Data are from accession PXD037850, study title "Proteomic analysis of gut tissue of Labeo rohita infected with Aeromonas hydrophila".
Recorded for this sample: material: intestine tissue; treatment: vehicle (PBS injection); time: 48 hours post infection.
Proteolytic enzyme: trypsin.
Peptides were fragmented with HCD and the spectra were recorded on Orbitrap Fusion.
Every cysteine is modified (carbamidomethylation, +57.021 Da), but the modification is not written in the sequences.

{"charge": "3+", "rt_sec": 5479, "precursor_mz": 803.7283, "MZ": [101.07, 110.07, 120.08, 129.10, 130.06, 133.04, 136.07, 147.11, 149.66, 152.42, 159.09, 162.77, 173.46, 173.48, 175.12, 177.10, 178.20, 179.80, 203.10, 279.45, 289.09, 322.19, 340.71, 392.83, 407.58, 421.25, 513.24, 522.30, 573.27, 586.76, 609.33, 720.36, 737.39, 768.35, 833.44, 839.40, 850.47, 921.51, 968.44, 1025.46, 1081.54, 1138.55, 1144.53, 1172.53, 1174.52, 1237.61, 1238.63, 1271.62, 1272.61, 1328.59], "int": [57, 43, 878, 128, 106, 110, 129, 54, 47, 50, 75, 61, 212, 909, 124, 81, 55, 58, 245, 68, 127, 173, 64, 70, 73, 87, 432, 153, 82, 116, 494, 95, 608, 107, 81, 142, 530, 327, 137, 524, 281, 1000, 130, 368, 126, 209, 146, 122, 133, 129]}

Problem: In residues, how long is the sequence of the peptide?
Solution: The peptide is 22 residues long.

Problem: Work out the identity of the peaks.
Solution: 1138.55 y10, 120.08 imm(F), 737.39 y6, 850.47 y7, 1025.46 b10, 609.33 y5, 513.24 b4, 1172.53 b11, 921.51 y8, 1081.54 y9, 1237.61 y11, 322.19 y2, 522.30 y4, 839.40 b8, 968.44 b9, 1272.61 b12 iso1, 1144.53 a11, 289.09 internal GCA, 175.12 y1, 1271.62 b12, 586.76 b11(2+), 133.04 imm(C(cam)), 768.35 b7, 720.36 y6-NH3, 421.25 y3, 833.44 y7-NH3, 101.07 imm(Q), 110.07 imm(H)

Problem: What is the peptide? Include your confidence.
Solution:
  FLHDPSAAEGFVGCALQSTVFR: almost certain, 99%

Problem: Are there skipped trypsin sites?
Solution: It has none.

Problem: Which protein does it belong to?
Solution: Methanethiol oxidase (H4Q32_017369, A0ABQ8LWP1), residues 244 to 265.

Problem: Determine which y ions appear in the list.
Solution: y1, y2, y3, y4, y5, y6, y7, y8, y9, y10 and y11.

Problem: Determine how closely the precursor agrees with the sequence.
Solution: Since the calculated m/z is 803.7267, the error works out to +2.0 ppm.